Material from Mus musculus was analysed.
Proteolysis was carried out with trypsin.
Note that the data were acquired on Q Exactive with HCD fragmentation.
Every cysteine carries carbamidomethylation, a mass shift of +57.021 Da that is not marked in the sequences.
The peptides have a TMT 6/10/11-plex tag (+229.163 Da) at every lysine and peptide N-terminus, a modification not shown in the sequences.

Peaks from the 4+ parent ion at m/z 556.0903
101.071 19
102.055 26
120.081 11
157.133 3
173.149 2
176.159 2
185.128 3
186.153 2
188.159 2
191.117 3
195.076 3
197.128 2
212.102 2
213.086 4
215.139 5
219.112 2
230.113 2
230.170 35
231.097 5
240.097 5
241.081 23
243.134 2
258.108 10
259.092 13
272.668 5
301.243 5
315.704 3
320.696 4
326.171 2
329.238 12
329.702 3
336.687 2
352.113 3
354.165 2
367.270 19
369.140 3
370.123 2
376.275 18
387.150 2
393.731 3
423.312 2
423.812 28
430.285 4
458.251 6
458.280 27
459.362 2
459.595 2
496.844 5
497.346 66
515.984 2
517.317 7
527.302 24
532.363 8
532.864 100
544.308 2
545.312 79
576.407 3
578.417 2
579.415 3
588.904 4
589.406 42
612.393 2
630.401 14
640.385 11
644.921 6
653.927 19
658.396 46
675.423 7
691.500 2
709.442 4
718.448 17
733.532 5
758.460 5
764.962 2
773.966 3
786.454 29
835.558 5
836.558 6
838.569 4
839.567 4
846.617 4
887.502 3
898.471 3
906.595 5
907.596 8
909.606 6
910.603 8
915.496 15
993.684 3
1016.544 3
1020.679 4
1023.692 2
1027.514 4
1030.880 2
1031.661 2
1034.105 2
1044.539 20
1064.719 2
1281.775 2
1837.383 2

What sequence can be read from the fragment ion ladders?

The neutral mass is 2220.332 Da for the 4+ precursor at m/z 556.0903.

y ions read from the C-terminal end; the starting point is water plus a proton (19.018):
y1 376.275: +357.257 = K(+229.16)
y2 733.532: +357.257 = K(+229.16)
y3 846.617: +113.085 = L/I
y4 993.684: +147.067 = F
y5 1064.719: +71.035 = A
Difference between MH+ and the last y ion: 1156.62 = an open gap

b series, read from the N-terminus, starting from a proton (1.007):
b1 329.238: +328.231 = V with the terminal +229.16
b2 458.280: +129.042 = E
b3 545.312: +87.032 = S
b4 658.396: +113.084 = L/I
b5 786.454: +128.058 = Q
b6 915.496: +129.042 = E
b7 1044.539: +129.043 = E

From b 1044.539, y 1064.719 and the neutral mass: 113.09 = L/I

VESLQEEIAFLKK is the matched peptide, and its calculated mass is 2220.334 Da. These steps cannot tell L from I.

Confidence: very strong
Fragment ions:
imm Q	101.071
imm E	102.055
imm F	120.081
internal IA-CO	157.133
internal IA	185.128
internal AF-CO	191.117
internal EI-CO	215.139
internal AF	219.112
internal QE-CO	230.113
whole tag	230.170
internal EE-CO	231.097
internal QE-H2O	240.097
internal EE-H2O	241.081
internal EI	243.134
internal QE	258.108
internal EE	259.092
a(1)	301.243
b(1)	329.238
y(2)++	367.270
internal QEE-H2O	369.140
y(1)	376.275
internal QEE	387.150
y(3)++	423.812
a(2)	430.285
b(2)	458.280
y(4)++	497.346
a(3)	517.317
b(3)-H2O	527.302
y(5)++	532.864
b(3)	545.312
y(6)++	589.406
a(4)	630.401
b(4)-H2O	640.385
y(7)-H2O++	644.921
y(7)++	653.927
b(4)	658.396
y(8)-H2O++	709.442
y(8)++	718.448
y(2)	733.532
a(5)	758.460
y(9)-NH3++	773.966
b(5)	786.454
y(3)	846.617
a(6)	887.502
b(6)-NH3	898.471
b(6)	915.496
y(4)	993.684
a(7)	1016.544
b(7)-NH3	1027.514
b(7)	1044.539
y(5)	1064.719